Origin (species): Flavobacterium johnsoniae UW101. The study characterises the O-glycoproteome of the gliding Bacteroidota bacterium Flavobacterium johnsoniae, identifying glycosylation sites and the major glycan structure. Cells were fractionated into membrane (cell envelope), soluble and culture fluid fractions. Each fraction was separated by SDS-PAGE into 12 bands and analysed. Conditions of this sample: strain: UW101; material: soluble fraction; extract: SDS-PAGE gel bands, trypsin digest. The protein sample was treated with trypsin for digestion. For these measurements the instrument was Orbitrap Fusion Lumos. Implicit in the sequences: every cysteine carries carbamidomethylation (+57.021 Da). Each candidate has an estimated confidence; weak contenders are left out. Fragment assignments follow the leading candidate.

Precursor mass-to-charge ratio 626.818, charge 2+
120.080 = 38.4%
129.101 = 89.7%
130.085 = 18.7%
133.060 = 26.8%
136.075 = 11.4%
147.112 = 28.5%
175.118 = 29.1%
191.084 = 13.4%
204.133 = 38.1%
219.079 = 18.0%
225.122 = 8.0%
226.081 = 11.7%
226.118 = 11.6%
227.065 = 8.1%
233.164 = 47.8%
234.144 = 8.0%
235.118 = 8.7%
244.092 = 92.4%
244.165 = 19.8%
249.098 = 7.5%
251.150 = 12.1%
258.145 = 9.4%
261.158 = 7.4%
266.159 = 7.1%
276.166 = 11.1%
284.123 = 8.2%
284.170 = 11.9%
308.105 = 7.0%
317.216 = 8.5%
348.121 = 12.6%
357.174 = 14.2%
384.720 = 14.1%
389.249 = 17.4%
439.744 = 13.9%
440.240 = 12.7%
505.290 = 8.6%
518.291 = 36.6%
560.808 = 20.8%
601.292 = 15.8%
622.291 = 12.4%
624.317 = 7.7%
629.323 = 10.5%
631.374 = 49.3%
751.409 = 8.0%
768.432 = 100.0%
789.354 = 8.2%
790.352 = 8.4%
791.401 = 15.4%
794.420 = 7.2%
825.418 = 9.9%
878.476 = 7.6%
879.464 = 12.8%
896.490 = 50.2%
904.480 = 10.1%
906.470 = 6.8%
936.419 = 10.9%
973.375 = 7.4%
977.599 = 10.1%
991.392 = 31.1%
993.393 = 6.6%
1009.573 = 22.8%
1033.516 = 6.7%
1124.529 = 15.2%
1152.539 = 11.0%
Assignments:
* 129.101 = y1-H2O+
* 120.080 = imm F
* 204.133 = y2+
* 147.112 = y1+
* 130.085 = y1-NH3+
* 1124.529 = y10+
* 226.118 = b2-H2O+
* 936.419 = b8+
* 629.323 = b6+
* 317.216 = y3+
* 790.352 = b7+ iso1
* 789.354 = b7+
* 624.317 = y5+
* 794.420 = y7+
Likeliest peptide: KDSQGLCFIGK
ID confidence: near certain, 99%
Runners-up: none
PTMs: only the fixed ones; Chemical formula: C54H89N15O17S; Calculated monoisotopic mass: 1251.6282 Da; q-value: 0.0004; Observed mass: 1251.621 Da
Probable second peptide in the scan: DQLQHIEITR (2+, m/z 626.83): y1+ 175.118, b2+ 244.092, y2+ 276.166, b3+ 357.174, y3+ 389.249, y4+ 518.291, b5+ 622.291, y5+ 631.374, y6+ 768.432, y7+ 896.490, y8+ 1009.573